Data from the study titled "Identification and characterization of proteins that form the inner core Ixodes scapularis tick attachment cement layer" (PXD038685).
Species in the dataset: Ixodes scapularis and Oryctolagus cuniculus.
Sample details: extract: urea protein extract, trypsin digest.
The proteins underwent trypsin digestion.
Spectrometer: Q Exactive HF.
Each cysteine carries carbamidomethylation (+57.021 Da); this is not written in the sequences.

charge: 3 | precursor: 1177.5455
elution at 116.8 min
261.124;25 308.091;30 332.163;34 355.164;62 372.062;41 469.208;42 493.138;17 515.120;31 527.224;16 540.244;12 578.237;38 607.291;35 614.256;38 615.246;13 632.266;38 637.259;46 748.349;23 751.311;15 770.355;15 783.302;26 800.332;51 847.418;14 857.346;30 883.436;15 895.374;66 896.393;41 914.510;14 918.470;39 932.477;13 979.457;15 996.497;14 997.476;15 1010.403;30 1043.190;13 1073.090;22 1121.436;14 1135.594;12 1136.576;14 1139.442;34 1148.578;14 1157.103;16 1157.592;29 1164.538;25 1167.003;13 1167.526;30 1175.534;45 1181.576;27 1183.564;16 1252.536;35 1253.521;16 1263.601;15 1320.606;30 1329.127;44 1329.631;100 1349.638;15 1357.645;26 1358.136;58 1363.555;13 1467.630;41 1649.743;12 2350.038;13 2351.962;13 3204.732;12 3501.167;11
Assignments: y2 at 261.124 | int. PYA at 332.163 | int. PQE at 355.164 | int. PQEN at 469.208 | y4 at 527.224 | b6 at 540.244 | int. PYAFQ at 607.291 | y5 at 614.256 | b7-NH3 at 637.259 | y6 at 751.311 | int. PYAFQY at 770.355 | b8-NH3 at 800.332 | b9-NH3 at 857.346 | y8 at 895.374 | y9 at 1010.403 | y10-H2O at 1121.436 | y10 at 1139.442 | b12-NH3 at 1164.538 | y20-NH3++ at 1167.003 | y20++ at 1175.534 | b12 at 1181.576 | y11 at 1252.536 | y23-NH3++ at 1320.606 | y23++ at 1329.127 | y23++ isotope at 1329.631 | y24++ at 1357.645 | y24++ isotope at 1358.136 | y12-NH3 at 1363.555 | y13 at 1467.630 | y20 at 2350.038
Peptide call: GGAPQENYGPPIPYAFQYLSQLEDGSHSHEQN (very likely)
PTMs: none; Chemical formula: C156H220N42O53; Error: +9.5 ppm; Bond coverage: 13 of 31; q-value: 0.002; Protein: Cuticular protein, putative (8026846, B7PA48); Termini: one end was not made by the enzyme; Residues whose order the peaks leave open: G1-E6, N7-Y8, P10-I12, P13-L19, S20-Q21, G25-S26, H29-E30, Q31-N32